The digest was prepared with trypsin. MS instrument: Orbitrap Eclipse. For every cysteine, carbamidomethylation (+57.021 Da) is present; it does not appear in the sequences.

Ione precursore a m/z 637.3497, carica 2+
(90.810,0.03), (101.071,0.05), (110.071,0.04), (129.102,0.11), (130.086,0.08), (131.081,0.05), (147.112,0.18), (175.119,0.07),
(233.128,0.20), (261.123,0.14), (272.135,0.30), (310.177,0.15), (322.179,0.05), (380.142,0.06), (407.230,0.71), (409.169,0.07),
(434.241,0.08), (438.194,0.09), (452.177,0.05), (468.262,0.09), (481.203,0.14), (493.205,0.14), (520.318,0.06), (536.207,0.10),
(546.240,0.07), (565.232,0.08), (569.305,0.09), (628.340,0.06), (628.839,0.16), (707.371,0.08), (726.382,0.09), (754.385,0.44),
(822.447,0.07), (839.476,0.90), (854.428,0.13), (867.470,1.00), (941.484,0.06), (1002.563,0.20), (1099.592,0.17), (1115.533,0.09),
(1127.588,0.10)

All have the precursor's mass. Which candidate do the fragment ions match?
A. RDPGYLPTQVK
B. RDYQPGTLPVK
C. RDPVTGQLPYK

Answer: C
b and y ions that find a matching peak: 4 for A, 4 for B and 12 for C.

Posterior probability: 99%
Interpreted peaks: 147.112 is y1, 310.177 is y2, 407.230 is y3, 520.318 is y4, 1002.563 is y9, 272.135 is b2, 468.262 is b4, 569.305 is b5, 754.385 is b7, 867.470 is b8, 434.241 is b8^2, 1127.588 is b10, 129.102 is y1-H2O, 130.086 is y1-NH3, 1099.592 is y10-H2O, 839.476 is a8, 628.340 is prec-H2O^2, 628.839 is prec-NH3^2, 233.128 is PY-CO internal, 261.123 is PY internal, 101.071 is immonium Q